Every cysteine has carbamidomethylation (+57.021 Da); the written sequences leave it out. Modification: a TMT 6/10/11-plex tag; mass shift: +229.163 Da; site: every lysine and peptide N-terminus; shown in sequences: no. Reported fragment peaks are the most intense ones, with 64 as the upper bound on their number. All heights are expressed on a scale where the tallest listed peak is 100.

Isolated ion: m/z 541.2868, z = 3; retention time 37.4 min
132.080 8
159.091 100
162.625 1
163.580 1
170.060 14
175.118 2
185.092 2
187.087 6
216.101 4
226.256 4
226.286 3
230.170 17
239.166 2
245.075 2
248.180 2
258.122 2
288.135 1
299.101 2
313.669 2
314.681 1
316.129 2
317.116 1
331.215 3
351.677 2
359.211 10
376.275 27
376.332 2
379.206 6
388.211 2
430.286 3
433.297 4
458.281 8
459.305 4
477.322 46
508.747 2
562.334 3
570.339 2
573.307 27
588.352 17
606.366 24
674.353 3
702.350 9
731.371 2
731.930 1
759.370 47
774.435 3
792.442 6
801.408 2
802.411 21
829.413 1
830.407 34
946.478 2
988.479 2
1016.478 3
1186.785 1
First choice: EVDEGAWETK (confidence 99%)
PTMs: only the fixed ones
Calculated monoisotopic mass: 1620.8401 Da
Mass error: -0.9 ppm
Matched intensity: 82%
Backbone bonds with an ion: 9 of 9
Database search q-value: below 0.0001
Source protein: Protein LYRIC (MTDH, Q86UE4)
Residues: 186-195
Precursor neutral mass: 1620.839 Da
Order taken from the database: none
Peaks accounted for:
132.080 8 unknown
159.091 100 imm(W)
162.625 1 unknown
163.580 1 unknown
170.060 14 unknown
175.118 2 unknown
185.092 2 unknown
187.087 6 unknown
216.101 4 unknown
226.256 4 unknown
226.286 3 unknown
230.170 17 intact tag
239.166 2 y2^2
245.075 2 internal-DE
248.180 2 unknown
258.122 2 internal-AW
288.135 1 internal-WE-28
299.101 2 unknown
313.669 2 unknown
314.681 1 unknown
316.129 2 internal-WE
317.116 1 unknown
331.215 3 a1
351.677 2 unknown
359.211 10 b1
376.275 27 y1
376.332 2 unknown
379.206 6 unknown
388.211 2 y4-17^2
430.286 3 a2
433.297 4 unknown
458.281 8 b2
459.305 4 unknown
477.322 46 y2
508.747 2 unknown
562.334 3 unknown
570.339 2 unknown
573.307 27 b3
588.352 17 y3-18
606.366 24 y3
674.353 3 a4
702.350 9 b4
731.371 2 a5
731.930 1 unknown
759.370 47 b5
774.435 3 y4-18
792.442 6 y4
801.408 2 unknown
802.411 21 a6
829.413 1 unknown
830.407 34 b6
946.478 2 unknown
988.479 2 unknown
1016.478 3 b7
1186.785 1 unknown

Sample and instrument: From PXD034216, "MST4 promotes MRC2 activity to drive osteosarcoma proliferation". Taxonomy: Homo sapiens. Sample details: strain: SaOS-2; material: osteosarcoma cells; tmt mix: MST4 overexpression and empty vector control, three replicates each. Proteins were subjected to digestion with trypsin. The mass spectrometer used was Orbitrap Fusion, with HCD as the fragmentation method.